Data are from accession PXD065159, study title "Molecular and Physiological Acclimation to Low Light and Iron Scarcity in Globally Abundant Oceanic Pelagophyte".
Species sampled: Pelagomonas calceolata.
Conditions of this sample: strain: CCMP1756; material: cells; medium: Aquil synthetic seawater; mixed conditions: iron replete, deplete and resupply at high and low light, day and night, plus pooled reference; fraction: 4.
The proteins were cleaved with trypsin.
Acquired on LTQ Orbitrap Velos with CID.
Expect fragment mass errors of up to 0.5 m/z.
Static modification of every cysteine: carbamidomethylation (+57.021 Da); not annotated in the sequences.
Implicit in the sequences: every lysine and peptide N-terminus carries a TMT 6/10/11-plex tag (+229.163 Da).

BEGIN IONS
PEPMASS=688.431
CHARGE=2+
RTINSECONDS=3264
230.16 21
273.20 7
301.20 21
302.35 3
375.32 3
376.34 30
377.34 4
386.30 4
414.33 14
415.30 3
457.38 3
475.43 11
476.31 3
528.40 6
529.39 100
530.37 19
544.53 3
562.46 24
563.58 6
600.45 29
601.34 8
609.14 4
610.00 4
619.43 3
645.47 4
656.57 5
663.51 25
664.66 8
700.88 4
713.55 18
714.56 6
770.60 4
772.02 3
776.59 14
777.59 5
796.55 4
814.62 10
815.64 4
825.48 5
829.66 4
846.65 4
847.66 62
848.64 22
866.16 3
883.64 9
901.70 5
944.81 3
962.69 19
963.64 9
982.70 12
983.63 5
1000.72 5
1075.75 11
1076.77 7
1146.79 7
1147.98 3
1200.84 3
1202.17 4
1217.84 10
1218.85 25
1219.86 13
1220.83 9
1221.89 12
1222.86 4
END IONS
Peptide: AIDALTSVK (near certain, 99%)
Modified residues: only the fixed ones
Matched intensity: 77%
Bond coverage: 8 of 8
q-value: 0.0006
Neutral mass: 1374.847 Da
Stretches of unproven order: none
Explained peaks:
a1 273.20
b1 301.20
y1 376.34
y1 13C 377.34
a2 386.30
b2 414.33
b2 13C 415.30
y2-H2O 457.38
y2 475.43
y2 13C 476.31
b3 529.39
b3 13C 530.37
y3-H2O 544.53
y3 562.46
y3 13C 563.58
b4 600.45
b4 13C 601.34
y4-H2O 645.47
y4 663.51
y4 13C 664.66
b5 713.55
b5 13C 714.56
y5 776.59
y5 13C 777.59
b6-H2O 796.55
b6 814.62
b6 13C 815.64
y6-H2O 829.66
y6 847.66
y6 13C 848.64
b7-H2O 883.64
b7 901.70
y7 962.69
y7 13C 963.64
b8-H2O 982.70
b8-H2O 13C 983.63
b8 1000.72
y8 1075.75
y8 13C 1076.77